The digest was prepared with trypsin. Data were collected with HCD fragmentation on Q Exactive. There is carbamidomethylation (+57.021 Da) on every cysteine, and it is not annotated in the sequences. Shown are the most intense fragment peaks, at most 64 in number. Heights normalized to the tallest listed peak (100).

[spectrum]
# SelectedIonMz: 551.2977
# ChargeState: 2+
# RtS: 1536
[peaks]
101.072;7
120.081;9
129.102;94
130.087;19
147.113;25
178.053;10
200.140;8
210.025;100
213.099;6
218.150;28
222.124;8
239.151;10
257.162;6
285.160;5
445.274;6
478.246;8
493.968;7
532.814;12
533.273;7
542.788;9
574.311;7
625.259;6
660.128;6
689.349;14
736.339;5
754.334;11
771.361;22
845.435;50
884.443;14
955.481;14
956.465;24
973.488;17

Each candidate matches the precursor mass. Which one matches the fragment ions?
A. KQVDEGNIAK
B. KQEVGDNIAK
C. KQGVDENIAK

Choice C (KQGVDENIAK). b and y ions that find a matching peak: 10 for A, 10 for B and 12 for C.

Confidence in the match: very high, 99%
Ion assignments: 129.102 = y1-18, 845.435 = y8, 218.150 = y2, 147.113 = y1, 956.465 = y9-17, 771.361 = b7, 130.087 = y1-17, 973.488 = y9, 884.443 = b8, 689.349 = y6, 955.481 = b9, 754.334 = b7-17, 239.151 = b2-18, 542.788 = precursor-17^2+, 200.140 = y2-18, 478.246 = b9^2+, 574.311 = y5, 101.072 = immonium Q, 257.162 = b2, 445.274 = y4